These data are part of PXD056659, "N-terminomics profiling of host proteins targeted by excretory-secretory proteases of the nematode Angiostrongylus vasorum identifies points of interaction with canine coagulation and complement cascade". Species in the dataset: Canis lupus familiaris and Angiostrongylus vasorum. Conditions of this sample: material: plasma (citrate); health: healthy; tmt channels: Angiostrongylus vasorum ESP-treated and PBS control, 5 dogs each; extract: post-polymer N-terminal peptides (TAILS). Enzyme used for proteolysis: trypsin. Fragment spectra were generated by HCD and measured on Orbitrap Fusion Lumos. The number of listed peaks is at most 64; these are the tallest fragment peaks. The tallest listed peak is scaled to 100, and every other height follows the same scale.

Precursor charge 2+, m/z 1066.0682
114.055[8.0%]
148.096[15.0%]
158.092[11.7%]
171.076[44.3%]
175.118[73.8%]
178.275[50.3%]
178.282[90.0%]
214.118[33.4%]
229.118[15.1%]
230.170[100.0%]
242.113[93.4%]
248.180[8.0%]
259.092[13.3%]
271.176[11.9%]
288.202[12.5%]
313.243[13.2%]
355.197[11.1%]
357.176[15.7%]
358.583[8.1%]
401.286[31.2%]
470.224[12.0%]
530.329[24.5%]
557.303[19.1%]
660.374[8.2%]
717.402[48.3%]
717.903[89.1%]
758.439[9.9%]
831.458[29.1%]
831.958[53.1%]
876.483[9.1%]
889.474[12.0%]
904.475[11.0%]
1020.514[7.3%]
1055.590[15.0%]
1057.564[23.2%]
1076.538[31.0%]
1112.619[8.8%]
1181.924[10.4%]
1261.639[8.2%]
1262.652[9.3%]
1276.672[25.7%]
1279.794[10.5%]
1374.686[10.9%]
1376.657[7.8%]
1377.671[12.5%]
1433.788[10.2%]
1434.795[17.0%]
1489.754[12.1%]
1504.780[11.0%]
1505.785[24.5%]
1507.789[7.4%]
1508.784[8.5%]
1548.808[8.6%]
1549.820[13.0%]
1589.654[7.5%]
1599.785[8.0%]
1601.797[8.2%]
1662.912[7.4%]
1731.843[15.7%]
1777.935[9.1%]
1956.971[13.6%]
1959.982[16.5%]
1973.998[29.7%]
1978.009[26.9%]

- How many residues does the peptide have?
  Peptide length = 17 residues.

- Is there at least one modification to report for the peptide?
  Yes, it has acetylation on the N-terminus, a TMT 6/10/11-plex tag on K8 and carbamidomethylation on C10.

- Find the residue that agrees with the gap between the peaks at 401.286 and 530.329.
  The gap equals 129.043 and corresponds to glutamate (E), which has a residue mass of 129.043.

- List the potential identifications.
  [+42.0106]-AGALDLDK[+229.1629]GC[+57.0215]TVEELLR, confident, 99%

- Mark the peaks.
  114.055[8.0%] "b1"
148.096[15.0%] "?"
158.092[11.7%] "y1-NH3"
171.076[44.3%] "b2"
175.118[73.8%] "y1"
178.275[50.3%] "?"
178.282[90.0%] "?"
214.118[33.4%] "a3"
229.118[15.1%] "?"
230.170[100.0%] "cleaved tag"
242.113[93.4%] "b3"
248.180[8.0%] "?"
259.092[13.3%] "?"
271.176[11.9%] "y2-NH3"
288.202[12.5%] "y2"
313.243[13.2%] "?"
355.197[11.1%] "b4"
357.176[15.7%] "internal GALD"
358.583[8.1%] "?"
401.286[31.2%] "y3"
470.224[12.0%] "b5"
530.329[24.5%] "y4"
557.303[19.1%] "?"
660.374[8.2%] "?"
717.402[48.3%] "y10 2+"
717.903[89.1%] "?"
758.439[9.9%] "y6"
831.458[29.1%] "y12 2+"
831.958[53.1%] "y12 2+ iso1"
876.483[9.1%] "?"
889.474[12.0%] "?"
904.475[11.0%] "?"
1020.514[7.3%] "?"
1055.590[15.0%] "b8"
1057.564[23.2%] "?"
1076.538[31.0%] "y9"
1112.619[8.8%] "b9"
1181.924[10.4%] "?"
1261.639[8.2%] "?"
1262.652[9.3%] "?"
1276.672[25.7%] "?"
1279.794[10.5%] "?"
1374.686[10.9%] "?"
1376.657[7.8%] "?"
1377.671[12.5%] "?"
1433.788[10.2%] "y10"
1434.795[17.0%] "y10 iso1"
1489.754[12.1%] "?"
1504.780[11.0%] "?"
1505.785[24.5%] "?"
1507.789[7.4%] "?"
1508.784[8.5%] "?"
1548.808[8.6%] "y11"
1549.820[13.0%] "y11 iso1"
1589.654[7.5%] "?"
1599.785[8.0%] "?"
1601.797[8.2%] "b13"
1662.912[7.4%] "?"
1731.843[15.7%] "?"
1777.935[9.1%] "?"
1956.971[13.6%] "?"
1959.982[16.5%] "?"
1973.998[29.7%] "?"
1978.009[26.9%] "?"

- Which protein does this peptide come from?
  RAS guanyl-releasing protein 2 (RASGRP2, A0A8I3Q868, Canis lupus), residues 2 to 18.

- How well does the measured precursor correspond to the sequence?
  Computed m/z 1066.0670, giving +1.2 ppm error.

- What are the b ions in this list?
  b1, b2, b3, b4, b5, b8, b9 and b13.

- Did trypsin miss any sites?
  1, namely after K8.